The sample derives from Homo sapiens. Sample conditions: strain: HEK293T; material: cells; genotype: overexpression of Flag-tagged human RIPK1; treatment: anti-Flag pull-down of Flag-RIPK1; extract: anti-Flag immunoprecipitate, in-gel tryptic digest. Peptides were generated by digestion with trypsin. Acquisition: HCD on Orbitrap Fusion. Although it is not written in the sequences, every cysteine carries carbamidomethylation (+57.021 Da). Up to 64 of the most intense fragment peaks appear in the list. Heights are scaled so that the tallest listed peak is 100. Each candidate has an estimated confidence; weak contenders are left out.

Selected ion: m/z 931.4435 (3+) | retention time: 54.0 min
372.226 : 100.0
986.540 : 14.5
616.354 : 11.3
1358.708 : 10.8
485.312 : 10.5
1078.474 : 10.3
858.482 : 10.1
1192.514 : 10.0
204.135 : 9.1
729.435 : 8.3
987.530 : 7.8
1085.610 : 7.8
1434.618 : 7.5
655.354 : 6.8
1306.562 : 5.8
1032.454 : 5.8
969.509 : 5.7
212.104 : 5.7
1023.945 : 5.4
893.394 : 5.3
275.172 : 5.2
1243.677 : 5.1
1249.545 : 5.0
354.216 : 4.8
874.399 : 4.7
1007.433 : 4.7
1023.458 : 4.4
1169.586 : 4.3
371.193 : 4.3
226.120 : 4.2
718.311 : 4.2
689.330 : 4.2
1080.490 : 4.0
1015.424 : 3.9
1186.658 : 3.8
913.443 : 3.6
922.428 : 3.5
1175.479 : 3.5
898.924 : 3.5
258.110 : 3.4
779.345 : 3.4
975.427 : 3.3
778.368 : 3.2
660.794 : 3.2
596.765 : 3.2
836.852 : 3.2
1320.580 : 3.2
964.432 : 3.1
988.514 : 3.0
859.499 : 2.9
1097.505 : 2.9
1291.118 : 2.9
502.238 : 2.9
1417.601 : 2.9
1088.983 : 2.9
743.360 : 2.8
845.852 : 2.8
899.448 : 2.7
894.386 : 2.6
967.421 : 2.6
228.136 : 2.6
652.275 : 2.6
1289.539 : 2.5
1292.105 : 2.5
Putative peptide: GGPPGQFHDNANGGQN(deam)GTVQEIMIPAGK
Match confidence: firm, 99%
Alternative assignments: -
Calculated monoisotopic mass: 2791.2984 Da; Explained intensity: 77%; Backbone bonds with an ion: 20 of 27; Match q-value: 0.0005; Protein: Far upstream element-binding protein 2 (KHSRP, Q92945); Protein positions: 217-244; Observed mass: 2791.309 Da; Order not shown by the fragments: G1-P3, P4-H8, G27-K28
Marked peaks:
m/z 204.14: y(2)
m/z 212.10: b(3)
m/z 226.12: internal PAG
m/z 228.14: internal VQ
m/z 258.11: internal QE
m/z 275.17: y(3)
m/z 354.22: y(4)-H2O
m/z 371.19: internal QEI
m/z 372.23: y(4)
m/z 485.31: y(5)
m/z 502.24: internal QEIM
m/z 596.77: b(12)++
m/z 616.35: y(6)
m/z 729.44: y(7)
m/z 778.37: b(8)
m/z 845.85: b(18)-NH3++
m/z 858.48: y(8)
m/z 893.39: b(9)
m/z 969.51: y(9)-NH3
m/z 986.54: y(9)
m/z 1007.43: b(10)
m/z 1023.95: b(21)-NH3++
m/z 1032.45: b(21)++
m/z 1078.47: b(11)
m/z 1080.49: b(22)-NH3++
m/z 1085.61: y(10)
m/z 1088.98: b(22)++
m/z 1175.48: b(12)-NH3
m/z 1186.66: y(11)
m/z 1192.51: b(12)
m/z 1243.68: y(12)
m/z 1249.55: b(13)
m/z 1289.54: b(14)-NH3
m/z 1291.12: y(25)++
m/z 1306.56: b(14)
m/z 1358.71: y(13)
m/z 1417.60: b(15)-NH3
m/z 1434.62: b(15)